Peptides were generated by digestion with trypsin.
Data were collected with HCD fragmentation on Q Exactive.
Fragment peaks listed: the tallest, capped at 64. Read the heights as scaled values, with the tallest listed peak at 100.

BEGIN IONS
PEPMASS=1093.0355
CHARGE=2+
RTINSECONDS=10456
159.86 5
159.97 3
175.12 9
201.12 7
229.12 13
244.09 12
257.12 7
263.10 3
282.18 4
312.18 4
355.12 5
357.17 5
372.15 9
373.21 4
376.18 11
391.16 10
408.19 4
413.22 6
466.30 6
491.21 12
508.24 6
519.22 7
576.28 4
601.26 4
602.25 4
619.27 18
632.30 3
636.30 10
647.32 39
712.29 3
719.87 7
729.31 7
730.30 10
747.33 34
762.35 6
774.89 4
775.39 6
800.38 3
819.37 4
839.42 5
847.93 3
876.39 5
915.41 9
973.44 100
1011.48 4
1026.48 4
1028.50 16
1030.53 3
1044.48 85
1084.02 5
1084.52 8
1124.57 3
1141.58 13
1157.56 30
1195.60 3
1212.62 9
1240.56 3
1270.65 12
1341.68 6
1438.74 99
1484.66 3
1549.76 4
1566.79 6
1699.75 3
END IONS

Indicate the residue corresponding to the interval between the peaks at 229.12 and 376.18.
They sit 147.06 apart, and that matches phenylalanine (F) (residue mass 147.07).

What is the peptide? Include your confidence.
DLFDQQPALIAPGGN(+0.98)AYTHR
P(correct): 99%
Other contenders: none in contention

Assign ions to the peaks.
973.44 (y9), 1438.74 (y14), 1044.48 (y10), 647.32 (y5), 747.33 (b6), 1157.56 (y11), 619.27 (b5), 1028.50 (b9), 229.12 (b2), 1141.58 (b10), 1270.65 (y12), 244.09 (int. DQ), 491.21 (b4), 376.18 (b3), 391.16 (int. FDQ), 730.30 (b6-17), 915.41 (b8), 372.15 (int. DQQ), 1212.62 (b11), 175.12 (y1), 1084.52 (precursor-17^2+), 719.87 (y14^2+), 519.22 (int. FDQQ), 729.31 (b6-18), 257.12 (int. QQ), 201.12 (a2), 1341.68 (y13), 762.35 (y6), 775.39 (y15-17^2+), 413.22 (y3), 1566.79 (y15), 466.30 (int. PALIA), 839.42 (y16-17^2+), 1084.02 (precursor-18^2+), 876.39 (y8), 576.28 (y4), 312.18 (y2), 774.89 (y15-18^2+), 1026.48 (y10-18), 1549.76 (y15-17), 282.18 (int. PAL), 1011.48 (b9-17), 601.26 (b5-18), 819.37 (y7), 602.25 (b5-17), 847.93 (y16^2+), 263.10 (int. FD), 1124.57 (b10-17), 1195.60 (b11-17)

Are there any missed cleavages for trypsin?
Zero.

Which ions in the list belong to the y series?
y1, y2, y3, y4, y5, y6, y7, y8, y9, y10, y11, y12, y13, y14, y15 and y16.

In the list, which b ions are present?
b2, b3, b4, b5, b6, b8, b9, b10 and b11.

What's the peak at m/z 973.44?
m/z 973.44 is identified as y9, representing the last 9 residues (PGGNAYTHR), charge 1+.